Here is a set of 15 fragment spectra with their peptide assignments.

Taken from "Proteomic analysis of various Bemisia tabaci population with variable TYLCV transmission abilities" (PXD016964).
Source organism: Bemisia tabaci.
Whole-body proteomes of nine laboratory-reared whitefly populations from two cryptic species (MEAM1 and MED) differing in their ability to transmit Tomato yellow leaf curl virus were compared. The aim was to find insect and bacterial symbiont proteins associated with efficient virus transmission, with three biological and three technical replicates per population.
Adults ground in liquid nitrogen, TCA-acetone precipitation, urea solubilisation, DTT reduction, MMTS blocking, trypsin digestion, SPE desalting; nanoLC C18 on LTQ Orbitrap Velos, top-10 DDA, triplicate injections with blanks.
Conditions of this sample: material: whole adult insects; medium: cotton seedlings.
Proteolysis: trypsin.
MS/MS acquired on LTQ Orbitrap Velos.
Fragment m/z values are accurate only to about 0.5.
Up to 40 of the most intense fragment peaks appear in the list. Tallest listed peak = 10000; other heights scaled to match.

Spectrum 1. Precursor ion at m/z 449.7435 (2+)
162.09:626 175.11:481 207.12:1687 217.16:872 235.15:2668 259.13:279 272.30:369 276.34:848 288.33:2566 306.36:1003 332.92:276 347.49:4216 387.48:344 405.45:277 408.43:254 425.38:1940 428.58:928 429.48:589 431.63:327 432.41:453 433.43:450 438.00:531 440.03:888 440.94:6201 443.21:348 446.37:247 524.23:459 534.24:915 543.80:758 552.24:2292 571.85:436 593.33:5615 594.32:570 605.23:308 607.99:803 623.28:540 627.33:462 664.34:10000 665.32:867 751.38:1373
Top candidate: FSAFVATR - 99%
Share of listed intensity explained: 70%; Bond coverage: 7 of 7; Protein match: NADH dehydrogenase [ubiquinone] 1 alpha subcomplex subunit 7 (BEMITA_LOCUS2905, A0A9P0A3T5)
Peak labels: 175.11 y1 | 276.34 y2 | 446.37 y4 | 593.33 y5 | 664.34 y6 | 751.38 y7 | 235.15 b2 | 552.24 b5 | 623.28 b6 | 259.13 y2-NH3 | 288.33 y5-H2O^2 | 217.16 b2-H2O | 534.24 b5-H2O | 605.23 b6-H2O | 207.12 a2 | 524.23 a5 | 440.94 precursor-H2O^2 | 594.32 y5 M+1 | 665.32 y6 M+1

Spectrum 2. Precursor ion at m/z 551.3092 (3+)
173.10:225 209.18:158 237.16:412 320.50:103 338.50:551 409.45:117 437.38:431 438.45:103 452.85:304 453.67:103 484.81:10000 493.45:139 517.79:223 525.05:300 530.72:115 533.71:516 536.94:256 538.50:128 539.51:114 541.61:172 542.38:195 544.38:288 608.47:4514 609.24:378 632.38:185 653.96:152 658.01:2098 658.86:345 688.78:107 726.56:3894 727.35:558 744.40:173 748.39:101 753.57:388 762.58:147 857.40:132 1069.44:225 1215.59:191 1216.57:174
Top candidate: TVHVPVDRPVYIEK - 99%
Share of listed intensity explained: 78%; Bond coverage: 5 of 13; Protein match: Uncharacterized protein (BEMITA_LOCUS8329, A0A9P0G450)
Peak labels: 608.47 y10^2 | 658.01 y11^2 | 726.56 y12^2 | 484.81 y12^3 | 517.79 y13^3 | 338.50 b3 | 437.38 b4 | 753.57 b13^2 | 173.10 a2 | 438.45 b4 M+1

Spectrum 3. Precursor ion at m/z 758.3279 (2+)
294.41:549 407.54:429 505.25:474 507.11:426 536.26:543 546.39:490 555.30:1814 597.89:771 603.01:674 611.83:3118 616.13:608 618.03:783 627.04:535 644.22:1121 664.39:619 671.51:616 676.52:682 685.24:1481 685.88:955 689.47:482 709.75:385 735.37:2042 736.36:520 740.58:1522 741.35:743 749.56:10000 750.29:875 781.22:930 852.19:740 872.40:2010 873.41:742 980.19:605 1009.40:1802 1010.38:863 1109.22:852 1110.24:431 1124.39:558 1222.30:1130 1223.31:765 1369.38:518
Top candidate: C[Methylthio]NQDHHAQELFK - 99%
Share of listed intensity explained: 79%; Bond coverage: 9 of 11; Protein match: Cytochrome b-c1 complex subunit 6 (BEMITA_LOCUS12698, A0A9P0AJH9)
Peak labels: 536.26 y4 | 664.39 y5 | 735.37 y6 | 872.40 y7 | 1009.40 y8 | 505.25 y8^2 | 1124.39 y9 | 507.11 b4 | 644.22 b5 | 781.22 b6 | 852.19 b7 | 980.19 b8 | 1109.22 b9 | 555.30 b9^2 | 1222.30 b10 | 611.83 b10^2 | 1369.38 b11 | 685.24 b11^2 | 616.13 a5 | 749.56 precursor-H2O^2 | 750.29 precursor-NH3^2 | 736.36 y6 M+1 | 873.41 y7 M+1 | 1010.38 y8 M+1 | 1110.24 b9 M+1 | 1223.31 b10 M+1

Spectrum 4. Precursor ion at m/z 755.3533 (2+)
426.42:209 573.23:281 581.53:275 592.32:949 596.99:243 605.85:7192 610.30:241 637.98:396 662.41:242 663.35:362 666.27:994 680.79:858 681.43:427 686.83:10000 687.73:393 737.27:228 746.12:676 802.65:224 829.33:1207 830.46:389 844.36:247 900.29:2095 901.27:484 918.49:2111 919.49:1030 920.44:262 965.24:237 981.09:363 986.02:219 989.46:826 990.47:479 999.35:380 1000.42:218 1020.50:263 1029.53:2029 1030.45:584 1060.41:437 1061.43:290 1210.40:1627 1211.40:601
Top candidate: EGIPNVAYSMSDAR - 90%
Share of listed intensity explained: 44%; Bond coverage: 6 of 13; Protein match: UBA domain-containing protein (BEMITA_LOCUS12411, A0A9P0G1C5)
Peak labels: 666.27 y6 | 829.33 y7 | 900.29 y8 | 999.35 y9 | 1210.40 y11 | 605.85 y11^2 | 662.41 y12^2 | 610.30 b6 | 681.43 b7 | 844.36 b8 | 592.32 b6-H2O | 663.35 b7-H2O | 830.46 y7 M+1 | 901.27 y8 M+1 | 1000.42 y9 M+1 | 1211.40 y11 M+1

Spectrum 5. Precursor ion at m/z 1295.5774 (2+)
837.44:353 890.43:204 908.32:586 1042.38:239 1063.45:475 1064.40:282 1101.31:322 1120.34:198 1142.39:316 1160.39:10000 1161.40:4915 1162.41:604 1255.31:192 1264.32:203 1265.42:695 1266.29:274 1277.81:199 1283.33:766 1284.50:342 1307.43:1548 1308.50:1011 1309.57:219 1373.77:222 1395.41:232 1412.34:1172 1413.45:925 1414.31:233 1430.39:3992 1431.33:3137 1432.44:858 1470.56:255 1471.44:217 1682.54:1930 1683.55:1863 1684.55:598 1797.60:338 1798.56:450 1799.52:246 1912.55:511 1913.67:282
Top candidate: FLQMSADDPDYFPPESEEFAVR - 90%
Share of listed intensity explained: 89%; Bond coverage: 8 of 21; Protein match: 2-oxoglutarate dehydrogenase complex component E1 (BEMITA_LOCUS5149, A0A9P0F2D5)
Peak labels: 1063.45 y9 | 1160.39 y10 | 1307.43 y11 | 1470.56 y12 | 1682.54 y14 | 1797.60 y15 | 1912.55 y16 | 1101.31 y19^2 | 908.32 b8 | 1120.34 b10 | 1283.33 b11 | 1430.39 b12 | 1142.39 y10-H2O | 1265.42 b11-H2O | 1412.34 b12-H2O | 1255.31 a11 | 1064.40 y9 M+1 | 1161.40 y10 M+1 | 1284.50 b11 M+1 | 1308.50 y11 M+1 | 1413.45 b12-H2O M+1 | 1431.33 b12 M+1 | 1471.44 y12 M+1 | 1683.55 y14 M+1 | 1798.56 y15 M+1 | 1913.67 y16 M+1

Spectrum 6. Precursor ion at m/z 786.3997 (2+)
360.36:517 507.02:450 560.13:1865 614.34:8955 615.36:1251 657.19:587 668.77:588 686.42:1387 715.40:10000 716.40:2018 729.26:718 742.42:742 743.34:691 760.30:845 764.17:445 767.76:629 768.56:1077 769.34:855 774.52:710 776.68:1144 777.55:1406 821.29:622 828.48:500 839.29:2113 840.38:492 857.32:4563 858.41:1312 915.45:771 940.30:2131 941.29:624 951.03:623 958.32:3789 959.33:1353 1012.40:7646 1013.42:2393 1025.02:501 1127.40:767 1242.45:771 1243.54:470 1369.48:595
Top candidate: SIEDDPSITPGSVVR - 99%
Share of listed intensity explained: 84%; Bond coverage: 8 of 14
Peak labels: 614.34 y6 | 715.40 y7 | 828.48 y8 | 915.45 y9 | 1012.40 y10 | 507.02 y10^2 | 1127.40 y11 | 1242.45 y12 | 686.42 y13^2 | 560.13 b5 | 657.19 b6 | 857.32 b8 | 958.32 b9 | 839.29 b8-H2O | 940.30 b9-H2O | 777.55 precursor-H2O^2 | 615.36 y6 M+1 | 716.40 y7 M+1 | 840.38 b8-H2O M+1 | 858.41 b8 M+1 | 941.29 b9-H2O M+1 | 959.33 b9 M+1 | 1013.42 y10 M+1 | 1243.54 y12 M+1

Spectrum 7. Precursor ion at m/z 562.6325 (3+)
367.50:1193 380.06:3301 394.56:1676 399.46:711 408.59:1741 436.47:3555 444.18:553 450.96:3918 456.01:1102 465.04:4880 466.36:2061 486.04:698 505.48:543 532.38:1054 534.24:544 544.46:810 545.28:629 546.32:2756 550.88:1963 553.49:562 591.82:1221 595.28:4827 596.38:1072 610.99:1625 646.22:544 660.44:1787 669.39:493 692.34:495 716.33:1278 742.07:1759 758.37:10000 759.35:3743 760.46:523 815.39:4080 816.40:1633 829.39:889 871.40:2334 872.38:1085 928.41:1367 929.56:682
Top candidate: MKLVDEVLYEVYGK - 99%
Share of listed intensity explained: 69%; Bond coverage: 7 of 13; Protein match: Translationally-controlled tumor protein homolog (BEMITA_LOCUS11812, A0A9P0F8A6)
Peak labels: 466.36 y4 | 595.28 y5 | 758.37 y6 | 871.40 y7 | 436.47 y7^2 | 716.33 b6 | 815.39 b7 | 408.59 b7^2 | 928.41 b8 | 465.04 b8^2 | 546.32 b9^2 | 610.99 b10^2 | 660.44 b11^2 | 742.07 b12^2 | 596.38 y5 M+1 | 759.35 y6 M+1 | 816.40 b7 M+1 | 872.38 y7 M+1 | 929.56 b8 M+1

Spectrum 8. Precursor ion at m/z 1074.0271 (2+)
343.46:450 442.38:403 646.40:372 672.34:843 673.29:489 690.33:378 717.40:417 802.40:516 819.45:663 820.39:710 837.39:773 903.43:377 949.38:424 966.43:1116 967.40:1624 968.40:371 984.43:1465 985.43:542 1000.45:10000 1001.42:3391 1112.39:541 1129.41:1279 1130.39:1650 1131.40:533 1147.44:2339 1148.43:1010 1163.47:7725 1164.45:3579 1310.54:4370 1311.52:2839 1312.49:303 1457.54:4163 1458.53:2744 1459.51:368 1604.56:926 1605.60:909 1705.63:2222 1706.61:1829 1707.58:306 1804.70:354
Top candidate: NDLVTFFFYPWAEQEIK - 99%
Share of listed intensity explained: 94%; Bond coverage: 10 of 16
Peak labels: 646.40 y5 | 717.40 y6 | 903.43 y7 | 1000.45 y8 | 1163.47 y9 | 1310.54 y10 | 1457.54 y11 | 1604.56 y12 | 1705.63 y13 | 1804.70 y14 | 690.33 b6 | 837.39 b7 | 984.43 b8 | 1147.44 b9 | 672.34 b6-H2O | 819.45 b7-H2O | 820.39 b7-NH3 | 966.43 b8-H2O | 967.40 b8-NH3 | 1129.41 b9-H2O | 1130.39 b9-NH3 | 968.40 b8-NH3 M+1 | 985.43 b8 M+1 | 1001.42 y8 M+1 | 1131.40 b9-NH3 M+1 | 1148.43 b9 M+1 | 1164.45 y9 M+1 | 1311.52 y10 M+1 | 1458.53 y11 M+1 | 1605.60 y12 M+1 | 1706.61 y13 M+1

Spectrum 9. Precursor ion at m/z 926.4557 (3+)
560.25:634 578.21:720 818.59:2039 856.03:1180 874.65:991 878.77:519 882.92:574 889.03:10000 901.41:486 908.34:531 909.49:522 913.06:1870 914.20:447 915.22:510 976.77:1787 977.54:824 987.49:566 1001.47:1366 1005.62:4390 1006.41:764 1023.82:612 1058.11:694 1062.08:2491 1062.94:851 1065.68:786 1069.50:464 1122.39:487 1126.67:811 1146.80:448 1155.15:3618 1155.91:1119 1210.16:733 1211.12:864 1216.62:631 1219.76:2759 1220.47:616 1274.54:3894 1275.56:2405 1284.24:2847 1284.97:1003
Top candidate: LPEEGEIFDEVEFIELQREEAQK - 90%
Share of listed intensity explained: 51%; Bond coverage: 9 of 22; Protein match: Uncharacterized protein (BEMITA_LOCUS1646, A0A9P0A118)
Peak labels: 1001.47 y8 | 874.65 y14^2 | 1005.62 y16^2 | 1062.08 y17^2 | 1126.67 y18^2 | 1155.15 y19^2 | 1219.76 y20^2 | 1284.24 y21^2 | 1216.62 b20^2 | 889.03 b15^2 or y22^3

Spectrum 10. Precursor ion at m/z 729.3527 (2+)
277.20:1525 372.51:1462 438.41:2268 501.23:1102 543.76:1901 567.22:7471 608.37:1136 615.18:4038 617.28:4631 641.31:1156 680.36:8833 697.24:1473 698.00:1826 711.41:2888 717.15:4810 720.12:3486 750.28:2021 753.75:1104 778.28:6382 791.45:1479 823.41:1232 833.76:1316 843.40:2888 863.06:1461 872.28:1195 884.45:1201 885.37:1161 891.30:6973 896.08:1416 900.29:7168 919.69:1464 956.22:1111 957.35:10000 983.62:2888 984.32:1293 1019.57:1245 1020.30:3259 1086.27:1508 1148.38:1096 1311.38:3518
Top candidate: [Gln->pyro-Glu]-QLFEGGYLEQYK - 99%
Share of listed intensity explained: 68%; Bond coverage: 10 of 11; Protein match: Troponin T (BEMITA_LOCUS5812, A0A9P0A8Z1)
Peak labels: 567.22 y4 | 680.36 y5 | 843.40 y6 | 900.29 y7 | 957.35 y8 | 1086.27 y9 | 543.76 y9^2 | 617.28 y10^2 | 501.23 b4 | 615.18 b6 | 778.28 b7 | 891.30 b8 | 1020.30 b9 | 1148.38 b10 | 1311.38 b11 | 608.37 y10-H2O^2 | 750.28 a7 | 720.12 precursor-H2O^2

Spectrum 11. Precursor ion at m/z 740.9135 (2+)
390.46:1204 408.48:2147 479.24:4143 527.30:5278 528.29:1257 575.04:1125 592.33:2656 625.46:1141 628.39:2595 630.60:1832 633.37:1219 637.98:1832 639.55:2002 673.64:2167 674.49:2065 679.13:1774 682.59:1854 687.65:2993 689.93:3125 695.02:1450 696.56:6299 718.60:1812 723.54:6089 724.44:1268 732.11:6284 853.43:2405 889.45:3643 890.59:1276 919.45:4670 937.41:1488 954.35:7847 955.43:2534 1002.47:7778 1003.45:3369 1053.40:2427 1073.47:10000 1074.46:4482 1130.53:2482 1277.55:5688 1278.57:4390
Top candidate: LKSVVTNFLAGFNA - 99%
Share of listed intensity explained: 69%; Bond coverage: 9 of 13; Protein match: ATP synthase subunit alpha (BEMITA_LOCUS592, A0A9N9ZZH8)
Peak labels: 479.24 y5 | 592.33 y6 | 853.43 y8 | 954.35 y9 | 1053.40 y10 | 527.30 b5 | 628.39 b6 | 889.45 b8 | 1002.47 b9 | 1073.47 b10 | 1130.53 b11 | 1277.55 b12 | 639.55 b12^2 | 696.56 b13^2 | 937.41 y9-NH3 | 732.11 precursor-H2O^2 | 528.29 b5 M+1 | 890.59 b8 M+1 | 955.43 y9 M+1 | 1003.45 b9 M+1 | 1074.46 b10 M+1 | 1278.57 b12 M+1

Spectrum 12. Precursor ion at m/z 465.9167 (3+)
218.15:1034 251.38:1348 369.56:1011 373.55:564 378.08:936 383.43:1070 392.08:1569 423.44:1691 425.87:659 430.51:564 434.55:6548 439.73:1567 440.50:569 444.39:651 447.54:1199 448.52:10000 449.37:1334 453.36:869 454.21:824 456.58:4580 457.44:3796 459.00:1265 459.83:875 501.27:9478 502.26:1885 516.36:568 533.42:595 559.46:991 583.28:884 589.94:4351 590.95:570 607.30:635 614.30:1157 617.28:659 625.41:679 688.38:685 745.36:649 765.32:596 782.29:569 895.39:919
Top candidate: KRGNYYIPGEAK - 90%
Share of listed intensity explained: 52%; Bond coverage: 4 of 11; Protein match: 60S ribosomal protein L7 (BEMITA_LOCUS303, A0A9P0A068)
Peak labels: 218.15 y2 | 501.27 y5 | 251.38 y5^2 | 614.30 y6 | 423.44 y11^3 | 782.29 b6 | 392.08 b6^2 | 895.39 b7 | 448.52 b7^2 | 589.94 b10^2 | 765.32 b6-NH3 | 516.36 b9-H2O^2 | 439.73 b7-NH3^2 or b7-H2O^2 | 502.26 y5 M+1

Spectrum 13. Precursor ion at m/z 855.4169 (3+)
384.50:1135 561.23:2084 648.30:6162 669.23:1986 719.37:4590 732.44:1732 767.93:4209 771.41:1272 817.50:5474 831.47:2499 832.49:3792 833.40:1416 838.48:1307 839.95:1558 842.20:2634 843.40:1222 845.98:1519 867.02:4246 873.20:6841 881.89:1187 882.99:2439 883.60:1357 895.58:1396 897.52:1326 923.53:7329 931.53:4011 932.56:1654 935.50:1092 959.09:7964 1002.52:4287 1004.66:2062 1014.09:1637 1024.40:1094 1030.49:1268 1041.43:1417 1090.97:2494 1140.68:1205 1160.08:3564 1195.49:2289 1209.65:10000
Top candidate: NGLVTAGSASGVC[Methylthio]DGAGAVVLASEDAVK - 90%
Share of listed intensity explained: 69%; Bond coverage: 12 of 27; Protein match: 3-ketoacyl-CoA thiolase, mitochondrial (BEMITA_LOCUS1918, A0A9P0A1J3)
Peak labels: 561.23 y5 | 648.30 y6 | 719.37 y7 | 832.49 y8 | 931.53 y9 | 1030.49 y10 | 1090.97 y24^2 | 1140.68 y25^2 | 771.41 b9 | 732.44 b17^2 | 767.93 b18^2 | 817.50 b19^2 | 867.02 b20^2 | 923.53 b21^2 | 959.09 b22^2 | 1002.52 b23^2 | 1160.08 b26^2 | 1209.65 b27^2 | 897.52 y19^2 or b11-H2O | 833.40 y8 M+1 | 932.56 y9 M+1

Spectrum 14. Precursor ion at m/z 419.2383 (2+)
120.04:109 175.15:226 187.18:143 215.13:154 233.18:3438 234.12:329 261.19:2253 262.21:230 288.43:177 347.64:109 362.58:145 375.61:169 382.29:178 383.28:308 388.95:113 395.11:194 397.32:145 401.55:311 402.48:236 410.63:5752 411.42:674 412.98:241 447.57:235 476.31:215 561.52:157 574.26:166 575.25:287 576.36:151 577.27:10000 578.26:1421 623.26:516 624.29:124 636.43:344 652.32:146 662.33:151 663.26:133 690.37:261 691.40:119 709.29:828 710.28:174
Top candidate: FITESLK - 98%
Share of listed intensity explained: 71%; Bond coverage: 3 of 6
Peak labels: 476.31 y4 | 577.27 y5 | 690.37 y6 | 261.19 b2 | 233.18 a2 | 410.63 precursor-H2O^2

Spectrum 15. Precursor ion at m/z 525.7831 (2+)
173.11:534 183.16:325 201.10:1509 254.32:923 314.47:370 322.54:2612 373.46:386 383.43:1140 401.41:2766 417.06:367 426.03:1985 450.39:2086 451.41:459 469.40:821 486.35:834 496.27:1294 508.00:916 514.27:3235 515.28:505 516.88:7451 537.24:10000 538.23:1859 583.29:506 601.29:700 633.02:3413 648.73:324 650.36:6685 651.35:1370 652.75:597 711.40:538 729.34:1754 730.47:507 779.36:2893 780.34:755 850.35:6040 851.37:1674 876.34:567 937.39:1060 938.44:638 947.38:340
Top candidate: LSAELSQFR - 99%
Share of listed intensity explained: 79%; Bond coverage: 8 of 8; Protein match: Uncharacterized protein (BEMITA_LOCUS10626, A0A9P0AJV3)
Peak labels: 450.39 y3 | 537.24 y4 | 650.36 y5 | 779.36 y6 | 850.35 y7 | 426.03 y7^2 | 937.39 y8 | 469.40 y8^2 | 201.10 b2 | 514.27 b5 | 601.29 b6 | 729.34 b7 | 876.34 b8 | 183.16 b2-H2O | 496.27 b5-H2O | 583.29 b6-H2O | 711.40 b7-H2O | 173.11 a2 | 516.88 precursor-H2O^2 | 451.41 y3 M+1 | 515.28 b5 M+1 | 538.23 y4 M+1 | 651.35 y5 M+1 | 730.47 b7 M+1 | 780.34 y6 M+1 | 851.37 y7 M+1 | 938.44 y8 M+1